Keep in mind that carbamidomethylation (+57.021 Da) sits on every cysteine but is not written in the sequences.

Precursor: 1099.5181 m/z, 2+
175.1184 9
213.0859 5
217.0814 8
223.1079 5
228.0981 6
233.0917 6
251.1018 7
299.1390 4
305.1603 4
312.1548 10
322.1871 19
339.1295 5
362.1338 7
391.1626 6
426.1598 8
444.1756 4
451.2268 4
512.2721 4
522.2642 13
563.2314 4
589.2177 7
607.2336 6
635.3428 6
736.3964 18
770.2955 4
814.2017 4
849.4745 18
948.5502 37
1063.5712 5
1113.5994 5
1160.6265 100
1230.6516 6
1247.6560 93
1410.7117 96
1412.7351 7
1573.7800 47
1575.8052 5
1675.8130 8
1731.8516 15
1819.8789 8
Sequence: YSESGTYYSPDVITLAEFR (99%)
PTMs: none | Formula: C100H144N22O34 | Calculated mass: 2197.0215 Da | Matched intensity: 86% | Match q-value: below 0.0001 | Neutral mass: 2197.022 Da | Order taken from the database: Y1-S2, E3-S4, G5-T6
Fragment matches:
175.1184 9 y(1)
213.0859 5 int(PD)
217.0814 8 int(SE)
223.1079 5 a(2)
228.0981 6 unknown
233.0917 6 b(2)-18
251.1018 7 b(2)
299.1390 4 unknown
305.1603 4 y(2)-17
312.1548 10 int(PDV)
322.1871 19 y(2)
339.1295 5 unknown
362.1338 7 b(3)-18
391.1626 6 unknown
426.1598 8 unknown
444.1756 4 unknown
451.2268 4 y(3)
512.2721 4 unknown
522.2642 13 y(4)
563.2314 4 unknown
589.2177 7 unknown
607.2336 6 b(6)-18
635.3428 6 y(5)
736.3964 18 y(6)
770.2955 4 b(7)-18
814.2017 4 unknown
849.4745 18 y(7)
948.5502 37 y(8)
1063.5712 5 y(9)
1113.5994 5 unknown
1160.6265 100 y(10)
1230.6516 6 unknown
1247.6560 93 y(11)
1410.7117 96 y(12)
1412.7351 7 unknown
1573.7800 47 y(13)
1575.8052 5 unknown
1675.8130 8 unknown
1731.8516 15 y(15)
1819.8789 8 unknown

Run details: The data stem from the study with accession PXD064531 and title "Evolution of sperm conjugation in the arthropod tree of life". Sample details: organism: Cuerna striata; material: spermatostyles (pooled from several males); extract: SDS-PAGE gel slice, in-gel tryptic digest; fraction: gel slice 2. Enzymatic digestion was performed using trypsin. Mass spectrometer: Orbitrap Fusion Lumos.